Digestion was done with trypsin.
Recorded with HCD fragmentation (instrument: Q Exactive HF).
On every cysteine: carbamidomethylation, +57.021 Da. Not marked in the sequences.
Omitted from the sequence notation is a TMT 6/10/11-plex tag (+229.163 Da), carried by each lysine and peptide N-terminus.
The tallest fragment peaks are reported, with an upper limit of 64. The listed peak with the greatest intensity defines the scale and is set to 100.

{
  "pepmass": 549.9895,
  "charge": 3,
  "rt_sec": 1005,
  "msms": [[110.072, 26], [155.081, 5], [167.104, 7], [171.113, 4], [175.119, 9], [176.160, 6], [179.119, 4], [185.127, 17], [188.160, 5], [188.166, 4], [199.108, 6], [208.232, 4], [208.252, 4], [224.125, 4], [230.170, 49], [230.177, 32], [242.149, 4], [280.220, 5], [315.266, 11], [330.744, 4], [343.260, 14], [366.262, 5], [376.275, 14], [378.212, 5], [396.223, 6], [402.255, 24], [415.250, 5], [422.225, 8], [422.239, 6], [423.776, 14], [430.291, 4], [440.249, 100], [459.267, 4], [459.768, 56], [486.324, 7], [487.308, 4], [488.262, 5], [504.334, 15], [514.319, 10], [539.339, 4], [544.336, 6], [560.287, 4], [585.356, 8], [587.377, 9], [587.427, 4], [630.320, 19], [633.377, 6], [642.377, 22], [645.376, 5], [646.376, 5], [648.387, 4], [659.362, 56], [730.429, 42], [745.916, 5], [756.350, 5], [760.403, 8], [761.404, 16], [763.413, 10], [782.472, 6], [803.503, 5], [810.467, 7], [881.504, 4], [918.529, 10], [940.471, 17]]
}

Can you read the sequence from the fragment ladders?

The neutral mass is 1646.947 Da for the 3+ precursor at m/z 549.9895.

We read the y series from the C-terminus, starting from water plus a proton (19.018):
y1 376.275: +357.257 = K(+229.16)
y2 504.334: +128.059 = Q
y3 633.377: +129.043 = E
y4 730.429: +97.052 = P
Difference between MH+ and the last y ion: 917.52 = unidentified residues

The b series is read from the N-terminus and starts from a proton (1.007):
b1 587.427: +586.420 = K(+229.16) with the terminal +229.16
b3 803.503: +216.076 = a gap, perhaps D + T, or E + S
b4 918.529: +115.026 = D

Together the steps give K[216.076 Da]DPEQK, with each open stretch written as its mass.

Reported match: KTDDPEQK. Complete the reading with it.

216.076 = TD (calculated 216.075)
The peptide's calculated mass is 1646.945 Da.

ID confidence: high, 99%
Fragment matches: {"230.17": "intact tag", "376.28": "y1", "402.26": "b3^2+", "459.77": "b4^2+", "486.32": "y2-H2O", "487.31": "y2-NH3", "504.33": "y2", "587.43": "b1", "633.38": "y3", "730.43": "y4", "803.50": "b3", "918.53": "b4"}